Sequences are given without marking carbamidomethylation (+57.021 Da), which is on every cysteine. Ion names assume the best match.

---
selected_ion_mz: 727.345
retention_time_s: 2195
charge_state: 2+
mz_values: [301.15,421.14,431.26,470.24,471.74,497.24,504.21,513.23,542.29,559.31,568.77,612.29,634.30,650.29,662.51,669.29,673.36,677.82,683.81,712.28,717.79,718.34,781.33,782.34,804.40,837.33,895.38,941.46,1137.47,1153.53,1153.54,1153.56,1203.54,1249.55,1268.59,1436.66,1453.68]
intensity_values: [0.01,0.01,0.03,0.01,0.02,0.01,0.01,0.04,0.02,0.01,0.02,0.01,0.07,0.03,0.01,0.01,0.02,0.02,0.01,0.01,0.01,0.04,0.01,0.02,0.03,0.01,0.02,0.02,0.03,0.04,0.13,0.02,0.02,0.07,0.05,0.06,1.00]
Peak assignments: 1453.68 (prec); 1153.54 (y10); 634.30 (y11²⁺); 1249.55 (y11-H2O); 718.34 (prec-H2O²⁺); 513.23 (b5); 431.26 (y4); 1137.47 (b10); 650.29 (b6); 804.40 (y7); 677.82 (y12²⁺); 941.46 (y8); 673.36 (y6); 895.38 (b8); 542.29 (y5-NH3); 669.29 (y12-NH3²⁺); 559.31 (y5); 781.33 (b7); 301.15 (b3); 470.24 (int NQNL)
Top hit: VSNPDHMNQNLGK (prob. 0.99)
Mods: none | Formula: C59H96N20O21S | Matched intensity: 82% | Bonds covered: 9 of 12 | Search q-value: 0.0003 | Protein match: Large ribosomal subunit protein uL2 (rplB, B8H4D7) | Protein positions: 195-207 | Protein's organism: Caulobacter vibrioides | Order not fixed by the main ion series: P4-D5, L11-K13

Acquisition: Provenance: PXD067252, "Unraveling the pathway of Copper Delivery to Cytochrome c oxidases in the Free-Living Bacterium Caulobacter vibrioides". The sample was sourced from Caulobacter vibrioides NA1000. Sample conditions: strain: NA1000; material: whole cells. The proteins had been digested by trypsin. The instrument in this experiment was timsTOF Pro.